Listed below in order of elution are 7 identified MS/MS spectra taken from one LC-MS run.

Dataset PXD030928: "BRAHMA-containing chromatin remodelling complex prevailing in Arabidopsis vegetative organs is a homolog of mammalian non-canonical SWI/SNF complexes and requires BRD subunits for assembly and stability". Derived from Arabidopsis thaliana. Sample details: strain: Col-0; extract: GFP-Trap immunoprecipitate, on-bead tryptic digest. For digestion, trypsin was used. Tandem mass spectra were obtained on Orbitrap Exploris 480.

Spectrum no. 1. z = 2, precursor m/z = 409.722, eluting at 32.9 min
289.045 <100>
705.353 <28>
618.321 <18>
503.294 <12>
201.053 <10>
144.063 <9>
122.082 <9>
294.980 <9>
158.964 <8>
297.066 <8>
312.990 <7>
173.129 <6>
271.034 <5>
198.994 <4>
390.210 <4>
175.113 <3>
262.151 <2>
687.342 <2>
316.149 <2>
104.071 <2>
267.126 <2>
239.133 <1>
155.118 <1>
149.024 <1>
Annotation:
mz,ion
262.151,y2
390.210,y3
503.294,y4
618.321,y5
705.353,y6
316.149,b3
687.342,y6-H2O
173.129,a2
Top candidate: LSDLQSR
P(correct): 99%

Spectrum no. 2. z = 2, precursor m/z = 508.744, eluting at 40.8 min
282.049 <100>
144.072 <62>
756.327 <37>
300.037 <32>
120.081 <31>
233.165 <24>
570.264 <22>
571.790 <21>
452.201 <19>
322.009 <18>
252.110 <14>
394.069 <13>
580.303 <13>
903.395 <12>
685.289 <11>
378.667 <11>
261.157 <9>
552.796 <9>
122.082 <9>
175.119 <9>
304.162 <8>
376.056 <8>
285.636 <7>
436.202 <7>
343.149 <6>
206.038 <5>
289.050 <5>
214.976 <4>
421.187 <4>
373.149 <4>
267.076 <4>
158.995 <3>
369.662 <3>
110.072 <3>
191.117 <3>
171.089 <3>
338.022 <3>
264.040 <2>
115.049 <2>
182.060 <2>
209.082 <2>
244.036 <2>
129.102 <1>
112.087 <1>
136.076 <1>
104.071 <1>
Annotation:
mz,ion
175.119,y1
304.162,y2
570.264,y4
285.636,y4(2+)
685.289,y5
343.149,y5(2+)
756.327,y6
378.667,y6(2+)
903.395,y7
452.201,y7(2+)
261.157,b2
369.662,y6-H2O(2+)
233.165,a2
110.072,immonium H
112.087,immonium R-NH3
120.081,immonium F
Top candidate: LFADHEER
P(correct): 99%

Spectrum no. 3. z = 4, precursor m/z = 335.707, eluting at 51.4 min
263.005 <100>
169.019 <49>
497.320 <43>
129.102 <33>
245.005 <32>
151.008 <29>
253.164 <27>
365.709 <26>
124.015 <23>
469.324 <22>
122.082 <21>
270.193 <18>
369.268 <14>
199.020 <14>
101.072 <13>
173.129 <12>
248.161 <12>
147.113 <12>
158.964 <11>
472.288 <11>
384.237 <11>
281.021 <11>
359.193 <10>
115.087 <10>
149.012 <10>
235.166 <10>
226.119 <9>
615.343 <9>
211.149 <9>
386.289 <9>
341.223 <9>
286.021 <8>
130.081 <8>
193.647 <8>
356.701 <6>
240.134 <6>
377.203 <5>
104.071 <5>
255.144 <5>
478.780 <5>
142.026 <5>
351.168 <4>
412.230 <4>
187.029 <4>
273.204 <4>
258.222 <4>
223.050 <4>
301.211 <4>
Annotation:
mz,ion
147.113,y1
248.161,y2
377.203,y3
365.709,y6(2+)
270.193,b2
497.320,b4
129.102,y1-H2O
359.193,y3-H2O
615.343,y5-H2O
356.701,y6-H2O(2+)
253.164,b2-NH3
469.324,a4
384.237,RVQ internal
101.072,immonium Q
Top candidate: IRVQIPQKETK
P(correct): 99%

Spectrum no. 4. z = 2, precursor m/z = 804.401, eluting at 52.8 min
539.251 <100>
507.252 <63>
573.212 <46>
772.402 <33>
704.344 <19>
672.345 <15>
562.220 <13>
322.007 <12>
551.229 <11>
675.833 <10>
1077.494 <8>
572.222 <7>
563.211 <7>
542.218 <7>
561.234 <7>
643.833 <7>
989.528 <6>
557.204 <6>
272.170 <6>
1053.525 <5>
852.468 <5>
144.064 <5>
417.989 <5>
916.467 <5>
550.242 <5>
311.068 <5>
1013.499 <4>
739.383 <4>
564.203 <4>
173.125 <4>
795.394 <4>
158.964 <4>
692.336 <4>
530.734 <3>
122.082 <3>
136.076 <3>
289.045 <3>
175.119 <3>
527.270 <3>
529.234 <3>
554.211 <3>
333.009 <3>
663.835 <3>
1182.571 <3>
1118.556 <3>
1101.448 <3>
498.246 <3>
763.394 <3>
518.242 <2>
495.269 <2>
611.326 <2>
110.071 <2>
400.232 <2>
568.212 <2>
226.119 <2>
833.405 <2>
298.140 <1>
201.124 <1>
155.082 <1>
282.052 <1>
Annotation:
mz,ion
175.119,y1
272.170,y2
400.232,y3
916.467,y7
1053.525,y8
527.270,y8(2+)
1182.571,y9
675.833,y11(2+)
704.344,y12(2+)
201.124,b2
692.336,b7
611.326,y5-CH4SO
739.383,y6-CH4SO
852.468,y7-CH4SO
989.528,y8-CH4SO
495.269,y8-CH4SO(2+)
643.833,y11-CH4SO(2+)
672.345,y12-CH4SO(2+)
772.402,precursor-CH4SO(2+)
795.394,precursor-H2O(2+)
110.071,immonium H
Top candidate: SLGPAEHLQM(+15.99)QQPR
P(correct): 90%

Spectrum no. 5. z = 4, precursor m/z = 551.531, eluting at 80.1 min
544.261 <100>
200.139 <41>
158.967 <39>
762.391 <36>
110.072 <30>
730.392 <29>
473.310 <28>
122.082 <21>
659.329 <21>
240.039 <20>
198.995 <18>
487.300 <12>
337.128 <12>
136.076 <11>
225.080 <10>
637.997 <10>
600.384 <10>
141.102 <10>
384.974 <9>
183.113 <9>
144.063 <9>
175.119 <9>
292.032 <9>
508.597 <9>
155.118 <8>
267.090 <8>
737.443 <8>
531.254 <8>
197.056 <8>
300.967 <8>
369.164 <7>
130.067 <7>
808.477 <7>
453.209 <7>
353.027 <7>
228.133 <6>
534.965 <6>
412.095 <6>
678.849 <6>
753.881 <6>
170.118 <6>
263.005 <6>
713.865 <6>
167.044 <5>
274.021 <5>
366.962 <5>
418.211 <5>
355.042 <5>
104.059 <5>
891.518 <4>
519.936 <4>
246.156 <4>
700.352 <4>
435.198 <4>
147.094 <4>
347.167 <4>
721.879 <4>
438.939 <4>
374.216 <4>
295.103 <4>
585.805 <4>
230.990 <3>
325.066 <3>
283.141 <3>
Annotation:
mz,ion
175.119,y1
246.156,y2
374.216,y3
487.300,y4
600.384,y5
737.443,y6
808.477,y7
585.805,y10(2+)
713.865,y13(2+)
762.391,y14(2+)
508.597,y14(3+)
659.329,y18(3+)
228.133,b2
891.518,y8-CH4SO
730.392,y14-CH4SO(2+)
753.881,y14-NH3(2+)
200.139,a2
283.141,PAN internal
453.209,DLSH internal
110.072,immonium H
Top candidate: NIDLSHPANASQM(+15.99)AHILQAR
P(correct): 99%

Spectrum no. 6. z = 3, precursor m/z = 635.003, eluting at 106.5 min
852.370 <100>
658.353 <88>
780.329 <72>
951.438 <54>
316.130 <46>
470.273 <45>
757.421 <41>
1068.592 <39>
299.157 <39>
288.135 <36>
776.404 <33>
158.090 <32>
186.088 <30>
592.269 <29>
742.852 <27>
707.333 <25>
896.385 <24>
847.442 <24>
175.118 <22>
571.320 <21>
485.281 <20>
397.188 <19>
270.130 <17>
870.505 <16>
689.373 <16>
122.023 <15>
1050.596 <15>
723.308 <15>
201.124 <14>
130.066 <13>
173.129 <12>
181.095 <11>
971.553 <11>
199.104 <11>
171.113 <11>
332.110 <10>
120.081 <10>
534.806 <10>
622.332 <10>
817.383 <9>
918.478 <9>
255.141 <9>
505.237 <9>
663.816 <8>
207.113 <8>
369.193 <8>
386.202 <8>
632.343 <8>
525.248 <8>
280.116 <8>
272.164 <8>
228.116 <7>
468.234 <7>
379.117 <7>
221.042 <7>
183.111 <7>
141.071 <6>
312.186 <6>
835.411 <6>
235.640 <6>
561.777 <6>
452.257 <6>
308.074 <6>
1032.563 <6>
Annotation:
mz,ion
175.118,y1
470.273,y4
235.640,y4(2+)
571.320,y5
658.353,y6
757.421,y7
870.505,y8
971.553,y9
534.806,y10(2+)
186.088,b2
386.202,b4
1050.596,y10-H2O
817.383,b9-H2O
158.090,a2
120.081,immonium F
Top candidate: NALSFSGSAPTLVSTPTPR
P(correct): 99%

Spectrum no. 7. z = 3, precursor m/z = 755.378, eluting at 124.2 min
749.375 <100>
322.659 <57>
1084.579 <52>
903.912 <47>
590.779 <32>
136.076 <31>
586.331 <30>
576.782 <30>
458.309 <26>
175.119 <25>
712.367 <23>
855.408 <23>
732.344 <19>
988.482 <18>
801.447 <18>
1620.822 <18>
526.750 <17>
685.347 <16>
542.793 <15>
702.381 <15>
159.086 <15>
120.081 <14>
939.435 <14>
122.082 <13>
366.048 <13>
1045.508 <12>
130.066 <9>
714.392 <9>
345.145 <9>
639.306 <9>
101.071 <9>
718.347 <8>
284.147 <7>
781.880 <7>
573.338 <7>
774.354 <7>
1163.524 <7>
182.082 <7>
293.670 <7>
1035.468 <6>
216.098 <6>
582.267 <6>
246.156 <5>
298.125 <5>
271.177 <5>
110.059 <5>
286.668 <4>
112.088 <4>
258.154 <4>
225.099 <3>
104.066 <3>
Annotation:
mz,ion
175.119,y1
458.309,y4
573.338,y5
702.381,y6
801.447,y7
1084.579,y9
542.793,y9(2+)
1620.822,y13
712.367,y17(3+)
322.659,b5(2+)
526.750,b8(2+)
590.779,b9(2+)
639.306,b10(2+)
732.344,b11(2+)
781.880,b12(2+)
903.912,b14(2+)
939.435,b15(2+)
1045.508,b17(2+)
271.177,y2-NH3
685.347,y6-NH3
774.354,b6-NH3
1035.468,b8-NH3
1163.524,b9-NH3
582.267,b9-NH3(2+)
258.154,a2
749.375,precursor-H2O(3+)
101.071,immonium Q
112.088,immonium R-NH3
120.081,immonium F
Top candidate: ERRSDFFNQPWVEDAVIR
P(correct): 99%